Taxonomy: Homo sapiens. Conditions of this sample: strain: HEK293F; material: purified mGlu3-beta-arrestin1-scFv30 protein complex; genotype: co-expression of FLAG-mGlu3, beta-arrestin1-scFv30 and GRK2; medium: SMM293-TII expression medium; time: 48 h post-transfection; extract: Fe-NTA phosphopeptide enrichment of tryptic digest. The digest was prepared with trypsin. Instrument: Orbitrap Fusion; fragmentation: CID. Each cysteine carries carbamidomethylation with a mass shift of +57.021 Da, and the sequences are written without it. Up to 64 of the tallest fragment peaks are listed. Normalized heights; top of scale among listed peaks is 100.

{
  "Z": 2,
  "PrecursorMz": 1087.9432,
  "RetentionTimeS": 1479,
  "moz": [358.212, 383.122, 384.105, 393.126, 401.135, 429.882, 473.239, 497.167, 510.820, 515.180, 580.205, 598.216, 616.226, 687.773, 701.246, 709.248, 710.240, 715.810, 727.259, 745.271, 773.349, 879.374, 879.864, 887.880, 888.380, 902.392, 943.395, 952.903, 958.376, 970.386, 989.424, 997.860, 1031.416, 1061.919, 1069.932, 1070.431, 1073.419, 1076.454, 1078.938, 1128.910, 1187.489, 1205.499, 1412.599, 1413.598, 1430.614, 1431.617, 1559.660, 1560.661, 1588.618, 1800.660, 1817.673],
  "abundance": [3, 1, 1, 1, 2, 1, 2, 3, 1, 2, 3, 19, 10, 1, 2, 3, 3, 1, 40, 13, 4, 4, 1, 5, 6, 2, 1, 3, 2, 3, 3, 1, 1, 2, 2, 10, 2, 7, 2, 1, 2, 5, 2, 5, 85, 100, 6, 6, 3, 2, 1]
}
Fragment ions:
358.212  y3 +PNK
473.239  y4 +D
773.349  y7 +NAD
902.392  y8 +E
989.424  y9 +S
1076.454  y10 +S
1205.499  y11 +E
1430.614  y14 +PGA
715.810  y14++
1559.660  y15 +E
887.880  y17++ +NT
401.135  b3 +(fo)-NEE
515.180  b4 +N
616.226  b5 +T
745.271  b6 +E
970.386  b9 +PGA
1817.673  b17
1187.489  y11-H2O
1412.599  y14-H2O
1413.598  y14-NH3
879.374  y17-NH3++
943.395  y18-H2O++
383.122  b3-H2O
384.105  b3-NH3
497.167  b4-H2O
598.216  b5-H2O
727.259  b6-H2O
1800.660  b17-NH3
1078.938  precursor-H2O++
888.380  y17++ isotope
1431.617  y14 isotope
1560.661  y15 isotope
Putative IDs:
1) (fo)-NEENTEPGAESSENADDPNK 85%
Chemical formula: C84H127N25O43
Protein: Matrin-3 (MATR3, P43243)
Residues: 737-756
Species: Homo sapiens